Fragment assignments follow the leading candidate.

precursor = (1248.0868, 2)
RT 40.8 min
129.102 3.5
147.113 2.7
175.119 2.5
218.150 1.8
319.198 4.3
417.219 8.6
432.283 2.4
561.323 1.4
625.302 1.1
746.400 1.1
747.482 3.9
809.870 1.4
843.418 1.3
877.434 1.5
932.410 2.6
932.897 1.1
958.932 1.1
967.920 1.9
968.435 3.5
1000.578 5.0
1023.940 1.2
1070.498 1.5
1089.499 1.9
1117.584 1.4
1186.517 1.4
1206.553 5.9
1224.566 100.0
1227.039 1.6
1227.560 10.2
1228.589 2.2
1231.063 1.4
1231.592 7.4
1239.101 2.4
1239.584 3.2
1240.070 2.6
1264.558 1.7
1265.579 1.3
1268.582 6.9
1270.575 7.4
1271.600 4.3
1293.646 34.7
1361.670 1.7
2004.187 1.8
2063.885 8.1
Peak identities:
- y1-H2O, 129.102
- y1, 147.113
- y2, 218.150
- y3, 319.198
- y4, 432.283
- y5, 561.323
- y7, 746.400
- b13²⁺, 809.870
- y8, 877.434
- b15²⁺, 932.410
- b16-H2O²⁺, 958.932
- b16²⁺, 967.920
- b17-NH3²⁺, 1023.940
- b10, 1231.592
- precursor-H2O²⁺, 1239.101
- precursor-NH3²⁺, 1239.584
- y11, 1264.558
- b17, 2063.885
Matches:
1) VKEMTERLEDEEEMNAELTAK, 90%
Formula: C102H171N27O41S2; Precursor error: +0.9 ppm; Matched intensity: 19%; Cleavages seen: 9 of 20; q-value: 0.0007; Observed mass: 2494.159 Da

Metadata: Derived from Mus musculus. Heart proteins fractionated into myofilament and cytoplasmic fractions; digestion on S-Trap 96-well plates following the manufacturer's protocol; LC-MS/MS on a Q Exactive. Conditions of this sample: material: heart. The peptides come from proteins digested with trypsin. Instrument | Q Exactive.